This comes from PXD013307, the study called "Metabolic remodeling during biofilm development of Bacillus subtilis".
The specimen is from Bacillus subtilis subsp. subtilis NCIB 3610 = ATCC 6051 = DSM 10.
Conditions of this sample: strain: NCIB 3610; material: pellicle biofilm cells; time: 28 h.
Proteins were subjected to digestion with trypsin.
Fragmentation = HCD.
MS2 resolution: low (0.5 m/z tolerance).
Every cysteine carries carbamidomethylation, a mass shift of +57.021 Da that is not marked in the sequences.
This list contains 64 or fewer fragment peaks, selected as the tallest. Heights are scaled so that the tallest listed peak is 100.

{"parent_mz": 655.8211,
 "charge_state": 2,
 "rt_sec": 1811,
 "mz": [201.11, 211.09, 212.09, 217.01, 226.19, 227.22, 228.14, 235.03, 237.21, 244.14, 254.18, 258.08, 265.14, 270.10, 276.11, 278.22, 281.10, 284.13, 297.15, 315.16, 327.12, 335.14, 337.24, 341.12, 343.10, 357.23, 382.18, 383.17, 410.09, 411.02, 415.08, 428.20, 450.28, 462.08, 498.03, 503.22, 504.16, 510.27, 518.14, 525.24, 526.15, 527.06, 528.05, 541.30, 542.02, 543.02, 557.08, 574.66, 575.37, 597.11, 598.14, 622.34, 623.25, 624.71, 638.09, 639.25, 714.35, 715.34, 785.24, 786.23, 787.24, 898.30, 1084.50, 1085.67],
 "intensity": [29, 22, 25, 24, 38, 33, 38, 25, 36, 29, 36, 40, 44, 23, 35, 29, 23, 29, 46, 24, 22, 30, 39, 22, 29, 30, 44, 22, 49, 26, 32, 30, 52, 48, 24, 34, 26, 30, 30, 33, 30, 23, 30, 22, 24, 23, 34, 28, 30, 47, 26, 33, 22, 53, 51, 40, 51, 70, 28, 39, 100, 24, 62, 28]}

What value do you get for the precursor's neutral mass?
Subtract 1.00728 from the m/z and multiply the result by 2: 1309.628 Da.

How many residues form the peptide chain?
A total of 13 residues.

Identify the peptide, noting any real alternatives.
GMSLHAPNPAGMK (very strong, 99%)

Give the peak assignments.
258.08 is b_3-H2O, 276.11 is b_3, 278.22 is y_2, 335.14 is y_3, 503.22 is y_5, 597.11 is b_6, 714.35 is y_7, 785.24 is y_8

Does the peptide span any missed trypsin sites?
No.

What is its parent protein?
Polyketide synthase PksR (pksR, O31784), residues 1780 to 1792.

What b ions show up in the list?
b3 and b6.